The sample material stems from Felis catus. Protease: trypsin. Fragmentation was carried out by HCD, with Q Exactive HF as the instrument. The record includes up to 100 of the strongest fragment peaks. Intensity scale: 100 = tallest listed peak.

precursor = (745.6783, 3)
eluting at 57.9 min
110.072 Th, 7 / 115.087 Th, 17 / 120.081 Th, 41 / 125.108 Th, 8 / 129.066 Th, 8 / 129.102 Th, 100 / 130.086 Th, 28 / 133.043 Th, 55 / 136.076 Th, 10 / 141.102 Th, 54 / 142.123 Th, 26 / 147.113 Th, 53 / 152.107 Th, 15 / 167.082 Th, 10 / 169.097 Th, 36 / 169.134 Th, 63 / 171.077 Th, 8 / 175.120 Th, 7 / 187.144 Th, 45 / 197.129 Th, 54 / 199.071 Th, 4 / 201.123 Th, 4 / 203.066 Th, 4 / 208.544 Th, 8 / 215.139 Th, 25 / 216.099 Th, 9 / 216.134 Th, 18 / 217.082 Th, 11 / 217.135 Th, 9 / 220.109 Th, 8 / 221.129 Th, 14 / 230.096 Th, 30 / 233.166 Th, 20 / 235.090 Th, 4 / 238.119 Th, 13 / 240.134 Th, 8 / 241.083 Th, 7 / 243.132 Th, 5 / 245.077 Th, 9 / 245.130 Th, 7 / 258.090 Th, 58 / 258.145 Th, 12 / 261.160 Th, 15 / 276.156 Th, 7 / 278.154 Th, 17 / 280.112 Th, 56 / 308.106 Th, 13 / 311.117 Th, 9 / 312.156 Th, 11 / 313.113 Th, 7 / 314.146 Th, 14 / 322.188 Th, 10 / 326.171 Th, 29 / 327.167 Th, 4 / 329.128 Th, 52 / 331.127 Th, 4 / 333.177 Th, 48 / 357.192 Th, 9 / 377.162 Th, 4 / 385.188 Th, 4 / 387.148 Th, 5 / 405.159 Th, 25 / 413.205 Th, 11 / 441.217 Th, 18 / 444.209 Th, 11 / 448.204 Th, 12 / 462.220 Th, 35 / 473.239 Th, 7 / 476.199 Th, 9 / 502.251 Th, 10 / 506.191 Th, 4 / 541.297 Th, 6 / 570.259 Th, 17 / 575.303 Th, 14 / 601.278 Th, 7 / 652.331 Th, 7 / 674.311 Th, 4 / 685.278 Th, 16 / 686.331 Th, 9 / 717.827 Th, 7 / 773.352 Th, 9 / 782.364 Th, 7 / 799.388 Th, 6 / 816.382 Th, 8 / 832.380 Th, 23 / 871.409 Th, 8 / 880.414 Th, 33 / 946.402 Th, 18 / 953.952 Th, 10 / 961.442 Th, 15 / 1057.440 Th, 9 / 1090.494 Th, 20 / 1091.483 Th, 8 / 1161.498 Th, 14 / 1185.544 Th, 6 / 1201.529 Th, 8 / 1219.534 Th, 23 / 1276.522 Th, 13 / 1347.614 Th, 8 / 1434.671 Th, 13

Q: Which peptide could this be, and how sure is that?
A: {"APC[Carbamidomethyl]FPVESKEEEEQIEGEK": "99%"}

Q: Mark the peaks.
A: 147.11 [y1], 276.16 [y2], 333.18 [y3], 462.22 [y4], 575.30 [y5], 961.44 [y8], 1090.49 [y9], 1219.53 [y10], 1347.61 [y11], 674.31 [y11^2+], 1434.67 [y12], 717.83 [y12^2+], 782.36 [y13^2+], 880.41 [y15^2+], 953.95 [y16^2+], 169.10 [b2], 329.13 [b3], 476.20 [b4], 129.10 [y1-18], 130.09 [y1-17], 258.15 [y2-18], 444.21 [y4-18], 686.33 [y6-17], 1201.53 [y10-18], 773.35 [y13-18^2+], 871.41 [y15-18^2+], 311.12 [b3-18], 141.10 [a2], 448.20 [a4], 326.17 [int. PVE], 405.16 [int. PC[Carbamidomethyl]F], 413.21 [int. PVES], 473.24 [int. FPVE], 541.30 [int. PVESK], 601.28 [int. PC[Carbamidomethyl]FPV], 120.08 [Imm-F], 133.04 [Imm-C(cam)]
Further peaks fit a co-eluting peptide: LTDSQNFDEYMK [z=2] - 215.14 [b2], 278.15 [y2], 441.22 [y3], 570.26 [y4], 946.40 [y7], 1276.52 [y10]